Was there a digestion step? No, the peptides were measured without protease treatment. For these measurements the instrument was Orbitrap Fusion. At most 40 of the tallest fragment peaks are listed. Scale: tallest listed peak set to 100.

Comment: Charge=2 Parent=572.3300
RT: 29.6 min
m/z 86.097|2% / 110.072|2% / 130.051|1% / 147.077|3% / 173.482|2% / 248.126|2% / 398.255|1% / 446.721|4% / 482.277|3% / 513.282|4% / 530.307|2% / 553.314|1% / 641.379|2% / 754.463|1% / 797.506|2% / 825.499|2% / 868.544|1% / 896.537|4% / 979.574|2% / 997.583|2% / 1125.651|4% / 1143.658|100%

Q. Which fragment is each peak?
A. 147.077 (y1+ +Q), 248.126 (y2+ +T), 398.255 (b3+ +RLQ), 513.282 (b4+ +D), 641.379 (b5+ +K), 754.463 (b6+ +L), 825.499 (b7+ +A), 896.537 (b8+ +A), 997.583 (b9+ +T), 130.051 (y1-NH3+), 979.574 (b9-H2O+), 797.506 (a7+), 868.544 (a8+), 1143.658 (p+), 86.097 (imm L/I)

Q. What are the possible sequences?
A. RLQDKLAATQ, probability 0.99

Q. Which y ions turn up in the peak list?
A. y1 and y2.

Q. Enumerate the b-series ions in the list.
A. b3, b4, b5, b6, b7, b8 and b9.

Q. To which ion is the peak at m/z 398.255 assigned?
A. That peak, m/z 398.255, is b3+: the first 3 residues (RLQ), charge 1+.